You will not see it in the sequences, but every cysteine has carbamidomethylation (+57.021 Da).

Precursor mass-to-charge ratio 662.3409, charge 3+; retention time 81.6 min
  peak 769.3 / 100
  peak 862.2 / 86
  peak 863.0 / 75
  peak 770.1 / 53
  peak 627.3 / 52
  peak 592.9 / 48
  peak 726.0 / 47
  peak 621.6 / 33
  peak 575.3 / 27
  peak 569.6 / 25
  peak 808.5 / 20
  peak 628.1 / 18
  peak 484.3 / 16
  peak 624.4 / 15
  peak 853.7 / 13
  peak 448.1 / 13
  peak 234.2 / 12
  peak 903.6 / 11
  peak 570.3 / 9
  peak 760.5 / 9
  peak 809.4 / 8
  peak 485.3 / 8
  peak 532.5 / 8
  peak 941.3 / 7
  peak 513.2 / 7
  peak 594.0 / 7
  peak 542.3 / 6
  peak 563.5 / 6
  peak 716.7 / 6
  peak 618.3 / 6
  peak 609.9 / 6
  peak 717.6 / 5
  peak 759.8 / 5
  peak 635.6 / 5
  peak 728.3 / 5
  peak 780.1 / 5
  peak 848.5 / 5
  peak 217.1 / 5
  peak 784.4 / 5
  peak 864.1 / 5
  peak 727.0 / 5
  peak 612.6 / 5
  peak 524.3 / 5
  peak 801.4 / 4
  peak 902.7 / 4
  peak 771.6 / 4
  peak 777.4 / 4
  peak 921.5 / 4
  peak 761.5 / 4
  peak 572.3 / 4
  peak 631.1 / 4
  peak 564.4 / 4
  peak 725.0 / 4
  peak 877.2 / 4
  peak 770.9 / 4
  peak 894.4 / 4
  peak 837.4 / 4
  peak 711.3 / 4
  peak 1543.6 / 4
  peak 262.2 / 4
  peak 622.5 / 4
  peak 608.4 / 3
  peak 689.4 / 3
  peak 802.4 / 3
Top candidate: NFWSHETR[+6.0201]LPSNTLDR[+6.0201], probability 99%
Molecular formula: C74[13C]12H129N27O27; Monoisotopic mass: 1983.9954 Da; Precursor mass error: +2.8 ppm; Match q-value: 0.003; Protein match: DNA-dependent protein kinase catalytic subunit (PRKDC, P78527); Protein positions: 2523-2538; Taxon: Homo sapiens; Precursor neutral mass: 1984.001 Da
Matched peaks:
  peak 769.3 / 100 = y13^2
  peak 862.2 / 86 = y14^2
  peak 863.0 / 75 = none
  peak 770.1 / 53 = none
  peak 627.3 / 52 = none
  peak 592.9 / 48 = y10^2
  peak 726.0 / 47 = y12^2
  peak 621.6 / 33 = none
  peak 575.3 / 27 = y14^3
  peak 569.6 / 25 = y14-18^3
  peak 808.5 / 20 = y7
  peak 628.1 / 18 = none
  peak 484.3 / 16 = y12^3
  peak 624.4 / 15 = y5
  peak 853.7 / 13 = y14-18^2
  peak 448.1 / 13 = b3
  peak 234.2 / 12 = a2
  peak 903.6 / 11 = none
  peak 570.3 / 9 = none
  peak 760.5 / 9 = y13-18^2
  peak 809.4 / 8 = y7 isotope
  peak 485.3 / 8 = none
  peak 532.5 / 8 = none
  peak 941.3 / 7 = none
  peak 513.2 / 7 = none
  peak 594.0 / 7 = none
  peak 542.3 / 6 = y9^2
  peak 563.5 / 6 = none
  peak 716.7 / 6 = none
  peak 618.3 / 6 = none
  peak 609.9 / 6 = none
  peak 717.6 / 5 = none
  peak 759.8 / 5 = none
  peak 635.6 / 5 = none
  peak 728.3 / 5 = none
  peak 780.1 / 5 = b13-18^2
  peak 848.5 / 5 = none
  peak 217.1 / 5 = none
  peak 784.4 / 5 = none
  peak 864.1 / 5 = none
  peak 727.0 / 5 = none
  peak 612.6 / 5 = none
  peak 524.3 / 5 = none
  peak 801.4 / 4 = b6
  peak 902.7 / 4 = none
  peak 771.6 / 4 = none
  peak 777.4 / 4 = none
  peak 921.5 / 4 = y8
  peak 761.5 / 4 = none
  peak 572.3 / 4 = none
  peak 631.1 / 4 = none
  peak 564.4 / 4 = none
  peak 725.0 / 4 = none
  peak 877.2 / 4 = none
  peak 770.9 / 4 = none
  peak 894.4 / 4 = none
  peak 837.4 / 4 = none
  peak 711.3 / 4 = y6
  peak 1543.6 / 4 = none
  peak 262.2 / 4 = b2
  peak 622.5 / 4 = none
  peak 608.4 / 3 = none
  peak 689.4 / 3 = none
  peak 802.4 / 3 = none

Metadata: The biological source of the sample is Homo sapiens. Conditions of this sample: strain: RPE-1; material: cell lysate; extract: GFP nanotrap immunoprecipitation; silac channels: GFP (light), GFP-SNX3 (medium), GFP-SNX12 (heavy). Proteins were cut into peptides with trypsin. Instrument: LTQ Orbitrap Velos, CID. Fragment masses are of low resolution, good to about 0.5 m/z.